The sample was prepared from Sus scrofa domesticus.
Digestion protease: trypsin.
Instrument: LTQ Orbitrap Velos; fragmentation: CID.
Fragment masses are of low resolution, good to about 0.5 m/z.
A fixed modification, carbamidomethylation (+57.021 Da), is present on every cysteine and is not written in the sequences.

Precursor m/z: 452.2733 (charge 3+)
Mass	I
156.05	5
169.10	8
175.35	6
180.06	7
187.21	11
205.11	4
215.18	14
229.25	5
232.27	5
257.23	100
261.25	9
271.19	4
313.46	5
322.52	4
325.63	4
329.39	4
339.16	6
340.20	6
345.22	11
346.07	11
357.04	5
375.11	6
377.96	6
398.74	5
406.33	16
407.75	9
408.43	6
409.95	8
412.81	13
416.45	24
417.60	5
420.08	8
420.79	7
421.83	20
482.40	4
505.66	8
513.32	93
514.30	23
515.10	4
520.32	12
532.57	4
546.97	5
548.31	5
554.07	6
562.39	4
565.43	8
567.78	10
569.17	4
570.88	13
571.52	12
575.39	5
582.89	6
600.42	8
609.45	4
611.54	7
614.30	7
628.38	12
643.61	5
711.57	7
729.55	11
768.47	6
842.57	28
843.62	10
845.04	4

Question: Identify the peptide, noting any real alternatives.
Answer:
- TILKDASLPALGR (99%)

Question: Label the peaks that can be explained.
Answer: 257.23 y5²⁺; 513.32 y5; 842.57 b8; 416.45 y4; 421.83 b8²⁺; 215.18 b2; 412.81 b8-H2O²⁺ or y12-H2O³⁺; 570.88 y11²⁺; 345.22 y3; 729.55 b7; 187.21 a2; 843.62 b8+i; 232.27 y2; 417.60 y4+i